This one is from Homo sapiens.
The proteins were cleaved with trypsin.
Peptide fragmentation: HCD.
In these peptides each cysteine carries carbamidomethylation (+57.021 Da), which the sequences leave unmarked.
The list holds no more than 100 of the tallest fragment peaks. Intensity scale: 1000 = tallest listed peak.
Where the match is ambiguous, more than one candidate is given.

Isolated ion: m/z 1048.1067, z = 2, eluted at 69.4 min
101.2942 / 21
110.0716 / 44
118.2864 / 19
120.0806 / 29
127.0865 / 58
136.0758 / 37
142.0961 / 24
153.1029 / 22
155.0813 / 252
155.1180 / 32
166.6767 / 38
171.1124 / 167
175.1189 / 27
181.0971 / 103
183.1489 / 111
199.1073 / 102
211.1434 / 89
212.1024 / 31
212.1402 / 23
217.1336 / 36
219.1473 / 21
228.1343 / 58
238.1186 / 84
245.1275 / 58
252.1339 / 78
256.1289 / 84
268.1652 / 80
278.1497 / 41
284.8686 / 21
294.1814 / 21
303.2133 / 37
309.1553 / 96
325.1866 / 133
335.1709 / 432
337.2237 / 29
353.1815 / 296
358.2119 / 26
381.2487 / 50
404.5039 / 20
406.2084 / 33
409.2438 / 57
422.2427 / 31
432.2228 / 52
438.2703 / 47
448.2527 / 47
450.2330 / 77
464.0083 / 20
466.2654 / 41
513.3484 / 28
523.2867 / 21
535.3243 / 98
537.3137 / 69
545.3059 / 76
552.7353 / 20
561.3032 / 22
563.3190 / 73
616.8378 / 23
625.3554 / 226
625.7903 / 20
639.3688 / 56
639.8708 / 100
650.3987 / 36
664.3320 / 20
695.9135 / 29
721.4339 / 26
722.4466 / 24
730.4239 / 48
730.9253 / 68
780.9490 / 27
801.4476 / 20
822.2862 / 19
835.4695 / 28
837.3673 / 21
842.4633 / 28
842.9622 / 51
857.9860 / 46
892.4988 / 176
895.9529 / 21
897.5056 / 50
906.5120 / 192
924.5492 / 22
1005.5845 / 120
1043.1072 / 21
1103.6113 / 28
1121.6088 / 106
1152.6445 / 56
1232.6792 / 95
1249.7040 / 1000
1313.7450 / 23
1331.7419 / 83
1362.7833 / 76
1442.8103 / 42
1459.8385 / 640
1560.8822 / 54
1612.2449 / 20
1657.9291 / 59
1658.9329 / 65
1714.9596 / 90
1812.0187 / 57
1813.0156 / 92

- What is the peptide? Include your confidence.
  LGIPGPTPLPFLGNALSFRK
Probability: 99%

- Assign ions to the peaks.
  y(2) +RK = 303.2133, y(4) +SF = 537.3137, y(5) +L = 650.3987, y(6) +A = 721.4339, y(7) +N = 835.4695, y(8) +G = 892.4988, y(9) +L = 1005.5845, y(10) +F = 1152.6445, y(11) +P = 1249.7040, y(11)(2+) = 625.3554, y(12) +L = 1362.7833, y(13) +P = 1459.8385, y(13)(2+) = 730.4239, y(14) +T = 1560.8822, y(14)(2+) = 780.9490, y(15) +P = 1657.9291, y(16) +G = 1714.9596, y(16)(2+) = 857.9860, y(17) +P = 1812.0187, y(17)(2+) = 906.5120, b(2) +LG = 171.1124, b(4) +IP = 381.2487, b(5) +G = 438.2703, b(6) +P = 535.3243, y(11)-17 = 1232.6792, y(11)-17(2+) = 616.8378, y(13)-17 = 1442.8103, y(17)-18(2+) = 897.5056, b(2)-18 = 153.1029, int PG-28 = 127.0865, int PG = 155.0813, int PT-18 = 181.0971, int IP-28 = 183.1489, int PT = 199.1073, int IP = 211.1434, int PF-28 = 217.1336, int GPT-18 = 238.1186, int PF = 245.1275, int PGP = 252.1339, int GPT = 256.1289, int GIP = 268.1652, int GIPG = 325.1866, int PGPT = 353.1815, int LPF = 358.2119, int PTPL = 409.2438, int FLGN = 432.2228, int PGPTP = 450.2330, int PGPTPL = 563.3190, Imm-F = 120.0806, y(13)(2+) isotope = 730.9253, y(15) isotope = 1658.9329, y(17) isotope = 1813.0156

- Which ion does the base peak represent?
  The ion observed at m/z 1249.7040 is y(11). It represents the last 11 residues (PFLGNALSFRK), charge 1+.

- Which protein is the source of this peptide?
  Cytochrome P450 3A7 (CYP3A7, P24462), residues 36 to 55.

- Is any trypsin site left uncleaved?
  1, after R19.